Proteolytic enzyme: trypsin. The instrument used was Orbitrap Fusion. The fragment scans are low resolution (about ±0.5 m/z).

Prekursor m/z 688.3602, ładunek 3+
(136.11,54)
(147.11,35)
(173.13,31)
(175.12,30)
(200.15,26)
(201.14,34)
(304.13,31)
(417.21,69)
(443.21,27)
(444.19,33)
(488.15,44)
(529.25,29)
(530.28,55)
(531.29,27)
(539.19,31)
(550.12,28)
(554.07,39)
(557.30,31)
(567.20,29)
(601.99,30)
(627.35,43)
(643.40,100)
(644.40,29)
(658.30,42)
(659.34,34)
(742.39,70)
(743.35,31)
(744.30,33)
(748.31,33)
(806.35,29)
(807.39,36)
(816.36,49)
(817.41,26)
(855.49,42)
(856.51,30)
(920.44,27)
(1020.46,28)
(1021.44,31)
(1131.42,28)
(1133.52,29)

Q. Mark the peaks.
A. [(147.11, "y1"), (417.21, "y4"), (530.28, "y5"), (643.40, "y6"), (742.39, "y7"), (856.51, "y8"), (201.14, "b2"), (443.21, "b4"), (557.30, "b5"), (200.15, "y2-H2O"), (173.13, "a2"), (529.25, "a5"), (136.11, "immonium Y"), (644.40, "y6 13C"), (743.35, "y7 13C")]

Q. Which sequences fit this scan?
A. LSELNPSSTDYNVLLAQAK (confidence 0.99)

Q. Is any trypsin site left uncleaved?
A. No, none.

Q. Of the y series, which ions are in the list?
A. y1, y4, y5, y6, y7 and y8.

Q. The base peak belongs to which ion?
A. m/z 643.40 is labelled y6, which refers to the last 6 residues (LLAQAK), charge 1+.